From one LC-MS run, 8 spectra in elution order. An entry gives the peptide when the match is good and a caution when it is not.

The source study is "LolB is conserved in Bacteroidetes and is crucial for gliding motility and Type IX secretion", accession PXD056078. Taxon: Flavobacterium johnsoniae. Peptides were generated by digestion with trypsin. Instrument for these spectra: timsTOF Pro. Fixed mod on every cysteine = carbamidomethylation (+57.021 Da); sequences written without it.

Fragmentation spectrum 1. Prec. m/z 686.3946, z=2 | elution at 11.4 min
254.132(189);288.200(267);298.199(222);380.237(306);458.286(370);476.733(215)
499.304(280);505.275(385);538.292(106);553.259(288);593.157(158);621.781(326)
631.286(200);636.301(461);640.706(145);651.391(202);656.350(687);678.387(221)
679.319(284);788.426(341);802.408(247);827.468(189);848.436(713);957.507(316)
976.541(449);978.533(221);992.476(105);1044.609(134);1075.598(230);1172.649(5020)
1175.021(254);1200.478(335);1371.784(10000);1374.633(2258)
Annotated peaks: y8 = 848.436, y9 +K = 976.541, y10 +V = 1075.598, y11 +P = 1172.649, prec = 1371.784
Rank 1: AKPVKTELSAEAK
Est. probability: 0.80
Alternatives: none

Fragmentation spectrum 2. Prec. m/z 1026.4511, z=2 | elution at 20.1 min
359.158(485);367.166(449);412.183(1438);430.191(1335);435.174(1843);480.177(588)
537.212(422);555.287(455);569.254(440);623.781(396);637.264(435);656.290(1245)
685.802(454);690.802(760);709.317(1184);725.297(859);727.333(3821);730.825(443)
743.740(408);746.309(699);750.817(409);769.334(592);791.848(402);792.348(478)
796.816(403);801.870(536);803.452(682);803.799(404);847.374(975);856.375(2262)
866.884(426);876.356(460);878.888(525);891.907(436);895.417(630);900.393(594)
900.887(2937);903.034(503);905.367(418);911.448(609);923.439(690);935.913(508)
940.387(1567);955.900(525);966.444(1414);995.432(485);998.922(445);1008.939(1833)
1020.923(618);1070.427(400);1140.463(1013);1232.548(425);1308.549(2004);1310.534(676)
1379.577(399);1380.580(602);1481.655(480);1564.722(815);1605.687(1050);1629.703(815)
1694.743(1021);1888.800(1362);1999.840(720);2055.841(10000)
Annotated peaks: none
Rank 1: not identified

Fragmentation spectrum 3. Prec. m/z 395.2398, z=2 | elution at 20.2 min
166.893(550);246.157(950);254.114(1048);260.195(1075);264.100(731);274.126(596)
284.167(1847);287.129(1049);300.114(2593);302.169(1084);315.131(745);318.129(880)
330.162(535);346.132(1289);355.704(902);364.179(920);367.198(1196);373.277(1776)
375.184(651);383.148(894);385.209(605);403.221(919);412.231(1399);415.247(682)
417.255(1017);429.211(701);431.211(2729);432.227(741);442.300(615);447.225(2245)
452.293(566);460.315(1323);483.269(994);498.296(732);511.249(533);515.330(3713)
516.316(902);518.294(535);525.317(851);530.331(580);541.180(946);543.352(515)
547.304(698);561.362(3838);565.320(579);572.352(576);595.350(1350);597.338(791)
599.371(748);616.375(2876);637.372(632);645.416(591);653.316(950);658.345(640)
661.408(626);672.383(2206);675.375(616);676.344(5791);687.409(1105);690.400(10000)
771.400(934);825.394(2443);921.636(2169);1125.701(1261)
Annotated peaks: y2 +IK = 260.195, y3 +I = 373.277, y4 +S = 460.315, y5 +T = 561.362, y6 +E = 690.400, b3 +VET = 330.162, y4-H2O = 442.300, y5-H2O = 543.352, y6-H2O = 672.383, a3 = 302.169, ETS internal = 318.129, ETSI internal = 431.211
Rank 1: VETSIIK
Est. probability: 0.85
Alternatives: none
Elemental formula: C35H64N8O12
Theoretical neutral mass: 788.4644 Da
Matched intensity: 31%
Residues whose order the peaks leave open: I6-K7

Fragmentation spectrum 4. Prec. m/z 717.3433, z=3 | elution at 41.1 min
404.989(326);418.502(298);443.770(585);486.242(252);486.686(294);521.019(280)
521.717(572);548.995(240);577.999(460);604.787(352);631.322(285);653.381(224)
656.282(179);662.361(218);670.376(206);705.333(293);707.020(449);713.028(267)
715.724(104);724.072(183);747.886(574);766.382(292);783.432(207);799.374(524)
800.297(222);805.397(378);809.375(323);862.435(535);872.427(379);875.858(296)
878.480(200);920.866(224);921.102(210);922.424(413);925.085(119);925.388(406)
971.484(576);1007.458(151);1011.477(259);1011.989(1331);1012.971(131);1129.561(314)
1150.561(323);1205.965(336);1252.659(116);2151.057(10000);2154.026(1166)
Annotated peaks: y5 = 656.282, y8 2+ +RDD = 521.717, y13 2+ = 809.375, y17 2+ = 1011.477, b13 2+ = 747.886, b6-H2O = 662.361
Rank 1: KGSFLFTIVDRDDSCSFR
Est. probability: 0.60
Alternatives: none

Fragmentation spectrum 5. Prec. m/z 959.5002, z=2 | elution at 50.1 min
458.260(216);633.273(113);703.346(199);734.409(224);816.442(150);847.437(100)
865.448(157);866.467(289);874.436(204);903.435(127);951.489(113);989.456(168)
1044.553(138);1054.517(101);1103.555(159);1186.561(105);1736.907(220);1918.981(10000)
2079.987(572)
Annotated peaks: y8 = 874.436, y16 2+ = 866.467, b9 = 1044.553
Rank 1: WKTITLSDVELNAGENK
Est. probability: 0.45
Alternatives: none

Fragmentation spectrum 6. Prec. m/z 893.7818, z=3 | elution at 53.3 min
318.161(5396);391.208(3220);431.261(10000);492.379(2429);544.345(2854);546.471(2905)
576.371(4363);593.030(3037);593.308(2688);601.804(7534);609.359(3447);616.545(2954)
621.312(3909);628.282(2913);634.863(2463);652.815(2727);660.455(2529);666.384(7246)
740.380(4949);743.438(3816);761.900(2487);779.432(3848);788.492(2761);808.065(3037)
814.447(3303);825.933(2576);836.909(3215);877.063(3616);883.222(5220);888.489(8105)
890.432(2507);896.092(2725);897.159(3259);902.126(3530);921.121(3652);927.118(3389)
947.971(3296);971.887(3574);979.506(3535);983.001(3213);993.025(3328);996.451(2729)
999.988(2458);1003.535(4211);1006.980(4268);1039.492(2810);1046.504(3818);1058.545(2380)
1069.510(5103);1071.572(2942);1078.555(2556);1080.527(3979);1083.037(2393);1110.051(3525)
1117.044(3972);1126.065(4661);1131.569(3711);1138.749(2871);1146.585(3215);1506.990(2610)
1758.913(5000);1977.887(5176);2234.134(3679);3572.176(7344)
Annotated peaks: none
Rank 1: unassigned

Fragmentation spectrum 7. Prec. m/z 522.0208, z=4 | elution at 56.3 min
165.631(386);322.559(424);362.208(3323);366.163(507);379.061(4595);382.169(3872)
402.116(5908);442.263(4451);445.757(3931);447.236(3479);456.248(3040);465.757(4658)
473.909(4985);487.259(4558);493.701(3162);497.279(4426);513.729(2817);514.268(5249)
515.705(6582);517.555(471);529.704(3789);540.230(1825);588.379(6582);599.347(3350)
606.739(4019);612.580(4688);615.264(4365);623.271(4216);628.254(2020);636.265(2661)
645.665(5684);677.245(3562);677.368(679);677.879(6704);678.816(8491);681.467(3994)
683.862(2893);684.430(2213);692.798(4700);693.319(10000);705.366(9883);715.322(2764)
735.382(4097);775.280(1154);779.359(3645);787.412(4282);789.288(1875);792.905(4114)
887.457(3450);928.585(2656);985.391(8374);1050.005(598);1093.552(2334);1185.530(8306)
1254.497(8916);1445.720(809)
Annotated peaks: none
Rank 1: none found

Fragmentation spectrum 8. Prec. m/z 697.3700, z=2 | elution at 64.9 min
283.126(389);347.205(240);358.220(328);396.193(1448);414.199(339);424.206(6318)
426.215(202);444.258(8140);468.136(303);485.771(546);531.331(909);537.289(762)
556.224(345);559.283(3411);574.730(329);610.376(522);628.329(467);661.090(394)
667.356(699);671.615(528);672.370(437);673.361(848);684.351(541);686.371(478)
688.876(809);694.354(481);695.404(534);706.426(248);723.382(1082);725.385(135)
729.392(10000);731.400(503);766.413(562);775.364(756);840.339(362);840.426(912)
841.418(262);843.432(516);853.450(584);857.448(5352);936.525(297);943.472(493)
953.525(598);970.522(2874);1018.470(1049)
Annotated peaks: none
Rank 1: unidentified